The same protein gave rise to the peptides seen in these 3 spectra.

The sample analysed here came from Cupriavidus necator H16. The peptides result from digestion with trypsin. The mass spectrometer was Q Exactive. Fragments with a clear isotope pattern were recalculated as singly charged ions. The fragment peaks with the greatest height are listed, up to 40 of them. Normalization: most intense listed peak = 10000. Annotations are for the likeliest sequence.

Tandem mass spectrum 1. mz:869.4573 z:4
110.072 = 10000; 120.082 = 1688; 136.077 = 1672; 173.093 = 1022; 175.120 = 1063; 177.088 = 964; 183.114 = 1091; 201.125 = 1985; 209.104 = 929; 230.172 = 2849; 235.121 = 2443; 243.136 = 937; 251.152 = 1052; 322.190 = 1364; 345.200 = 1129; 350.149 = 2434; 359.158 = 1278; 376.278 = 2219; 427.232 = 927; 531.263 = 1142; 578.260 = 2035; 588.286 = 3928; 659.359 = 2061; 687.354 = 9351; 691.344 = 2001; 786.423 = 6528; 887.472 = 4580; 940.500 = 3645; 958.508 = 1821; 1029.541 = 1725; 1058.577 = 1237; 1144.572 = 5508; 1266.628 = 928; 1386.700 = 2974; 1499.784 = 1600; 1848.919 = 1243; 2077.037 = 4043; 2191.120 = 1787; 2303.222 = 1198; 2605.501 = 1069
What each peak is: 177.088: y2; 427.232: y4; 1058.577: y10; 659.359: y18^3; 345.200: b1; 531.263: b3; 588.286: b4; 687.354: b5; 786.423: b6; 887.472: b7; 958.508: b8; 1029.541: b9; 1144.572: b10; 1386.700: b12; 1499.784: b13; 1848.919: b16; 2077.037: b18; 2303.222: b20; 940.500: b8-H2O; 173.093: int TA; 183.114: int VT-H2O; 201.125: int VT; 209.104: int AH; 235.121: int PH; 243.136: int IE; 251.152: int HL; 322.190: int IAH; 350.149: int PHD; 359.158: int TAAD; 578.260: int PHDVE; 691.344: int PHDVEI; 110.072: immonium H; 230.172: whole tag
Proposed peptide: (+229.16)-DGEGVVTAADIELPHDVEIINPNHVIAHLSA
Estimated probability: 99%

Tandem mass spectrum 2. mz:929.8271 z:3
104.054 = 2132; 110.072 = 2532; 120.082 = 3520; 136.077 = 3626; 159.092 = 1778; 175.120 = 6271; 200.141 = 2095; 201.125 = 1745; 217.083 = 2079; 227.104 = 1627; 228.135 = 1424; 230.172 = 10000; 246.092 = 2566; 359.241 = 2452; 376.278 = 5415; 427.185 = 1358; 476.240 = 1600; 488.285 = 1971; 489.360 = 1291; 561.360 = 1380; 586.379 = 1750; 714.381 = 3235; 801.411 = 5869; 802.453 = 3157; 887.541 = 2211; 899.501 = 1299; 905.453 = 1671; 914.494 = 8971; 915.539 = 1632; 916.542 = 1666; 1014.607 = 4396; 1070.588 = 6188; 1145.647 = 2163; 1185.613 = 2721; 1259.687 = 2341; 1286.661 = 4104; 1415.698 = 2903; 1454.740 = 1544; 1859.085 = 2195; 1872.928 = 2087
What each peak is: 175.120: y1; 359.241: y3; 488.285: y4; 714.381: y6; 801.411: y7; 914.494: y8; 1070.588: y10; 1185.613: y11; 1286.661: y12; 1415.698: y13; 1872.928: y17; 217.083: b2; 802.453: b5; 915.539: b6; 1014.607: b7; 1145.647: b8; 1259.687: b9; 427.185: b4-H2O; 887.541: a6; 200.141: int NI-CO; 201.125: int IS; 227.104: int PE; 228.135: int NI; 246.092: int MN; 586.379: int LDK(+229.16); 104.054: immonium M; 230.172: whole tag; 916.542: b6 isotope
Proposed peptide: TDLDK(+229.16)LVMNIETDGVISPEEAIR
Estimated probability: 99%

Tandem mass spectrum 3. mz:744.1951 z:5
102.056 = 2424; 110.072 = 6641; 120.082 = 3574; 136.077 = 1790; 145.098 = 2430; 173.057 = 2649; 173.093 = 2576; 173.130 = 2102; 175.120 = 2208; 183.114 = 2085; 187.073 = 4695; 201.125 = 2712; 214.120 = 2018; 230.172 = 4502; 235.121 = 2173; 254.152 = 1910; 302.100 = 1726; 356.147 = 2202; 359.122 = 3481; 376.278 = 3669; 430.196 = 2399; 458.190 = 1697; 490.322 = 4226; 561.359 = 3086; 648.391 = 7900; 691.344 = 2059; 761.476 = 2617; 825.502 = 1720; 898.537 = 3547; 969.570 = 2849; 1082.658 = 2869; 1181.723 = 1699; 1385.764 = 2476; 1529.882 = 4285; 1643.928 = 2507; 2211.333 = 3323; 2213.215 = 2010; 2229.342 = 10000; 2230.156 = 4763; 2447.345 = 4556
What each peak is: 376.278: y1; 490.322: y3; 561.359: y4; 648.391: y5; 761.476: y6; 898.537: y7; 969.570: y8; 1082.658: y9; 1181.723: y10; 1529.882: y13; 1643.928: y14; 2447.345: y21; 173.057: b2; 302.100: b3; 359.122: b4; 458.190: b5; 430.196: a5; 145.098: int TA-CO; 173.093: int TA; 173.130: int VT-CO; 183.114: int VT-H2O; 187.073: int GE; 201.125: int VT; 235.121: int PH; 691.344: int PHDVEI; 102.056: immonium E; 110.072: immonium H; 230.172: whole tag
Proposed peptide: DGEGVVTAADIELPHDVEIINPNHVIAHLSAGGK(+229.16)
Estimated probability: 99%

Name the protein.
DNA-directed RNA polymerase subunit alpha (rpoA, Q0K645).

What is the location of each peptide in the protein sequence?
DGEGVVTAADIELPHDVEIINPNHVIAHLSA (102-132), DGEGVVTAADIELPHDVEIINPNHVIAHLSAGGK (102-135), TDLDKLVMNIETDGVISPEEAIR (192-214).

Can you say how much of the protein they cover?
Residues covered: 57; residues in the protein: 326; coverage: 17%.